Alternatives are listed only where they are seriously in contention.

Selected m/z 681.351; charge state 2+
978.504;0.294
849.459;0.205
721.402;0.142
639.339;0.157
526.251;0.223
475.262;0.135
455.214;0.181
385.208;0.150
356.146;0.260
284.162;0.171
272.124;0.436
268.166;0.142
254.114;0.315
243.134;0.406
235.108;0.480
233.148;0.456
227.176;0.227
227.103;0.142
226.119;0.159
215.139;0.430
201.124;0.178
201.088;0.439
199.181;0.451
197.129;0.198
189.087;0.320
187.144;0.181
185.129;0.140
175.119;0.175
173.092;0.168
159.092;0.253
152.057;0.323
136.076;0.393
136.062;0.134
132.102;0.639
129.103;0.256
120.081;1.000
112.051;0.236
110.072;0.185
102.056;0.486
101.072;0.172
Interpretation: LLDNWDTLASTL
ID confidence: toss-up, 60%
Close rivals: nothing close
Peak labels: 132.102 y1+ | 233.148 y2+ | 199.181 a2+ | 215.139 y2-H2O+ | 159.092 W immonium | 227.176 b2+

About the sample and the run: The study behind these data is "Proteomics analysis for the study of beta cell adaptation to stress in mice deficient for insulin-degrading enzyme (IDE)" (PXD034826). Organism(s): Mus musculus. Islets (~100 per mouse) lysed in RIPA, ethanol-precipitated, reduced/alkylated (TCEP/CAA), trypsin digested; nanoLC on 50 cm C18 column, 180 min gradient, Q Exactive Plus, top-10 data-dependent HCD, triplicate injections. Experimental condition: strain: NOD; material: pancreatic islets. Proteolysis was carried out with trypsin. Fragments with a clear isotope pattern were recalculated as singly charged ions.